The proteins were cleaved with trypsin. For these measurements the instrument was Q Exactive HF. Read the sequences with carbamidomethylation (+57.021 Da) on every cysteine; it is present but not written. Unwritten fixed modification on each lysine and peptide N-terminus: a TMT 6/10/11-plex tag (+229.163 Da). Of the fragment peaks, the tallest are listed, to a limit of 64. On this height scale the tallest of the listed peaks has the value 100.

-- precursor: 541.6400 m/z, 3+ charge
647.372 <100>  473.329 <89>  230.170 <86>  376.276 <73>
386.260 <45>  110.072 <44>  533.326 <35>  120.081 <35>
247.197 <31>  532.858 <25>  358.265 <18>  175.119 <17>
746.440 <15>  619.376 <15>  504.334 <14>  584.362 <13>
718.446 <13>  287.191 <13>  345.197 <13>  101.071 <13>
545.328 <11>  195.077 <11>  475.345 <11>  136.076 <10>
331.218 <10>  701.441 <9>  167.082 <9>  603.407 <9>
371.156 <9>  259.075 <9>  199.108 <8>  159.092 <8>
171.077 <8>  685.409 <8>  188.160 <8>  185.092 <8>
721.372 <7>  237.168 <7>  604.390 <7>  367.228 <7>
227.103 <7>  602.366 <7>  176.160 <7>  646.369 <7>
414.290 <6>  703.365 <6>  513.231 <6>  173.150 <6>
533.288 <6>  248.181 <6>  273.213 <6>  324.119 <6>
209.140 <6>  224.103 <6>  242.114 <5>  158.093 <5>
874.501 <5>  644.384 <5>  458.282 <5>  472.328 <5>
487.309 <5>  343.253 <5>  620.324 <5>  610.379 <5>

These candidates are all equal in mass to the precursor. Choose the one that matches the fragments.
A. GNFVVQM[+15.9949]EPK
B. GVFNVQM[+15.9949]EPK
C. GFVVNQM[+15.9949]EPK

B - GVFNVQM[+15.9949]EPK. Matches (b and y ions) = 8 for A, 10 for B and 8 for C.

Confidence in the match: 0.99
Peak labels: 101.07 [imm Q], 120.08 [imm F], 199.11 [int EP-CO], 227.10 [int EP], 230.17 [cleaved tag], 237.17 [y2++], 287.19 [b1+], 358.27 [a2+], 376.28 [y1+], 386.26 [b2+], 473.33 [y2+], 533.33 [b3+], 584.36 [y3-H2O+], 602.37 [y3+], 619.38 [a4+], 647.37 [b4+], 685.41 [y4-CH4SO+], 718.45 [a5+], 746.44 [b5+], 874.50 [b6+]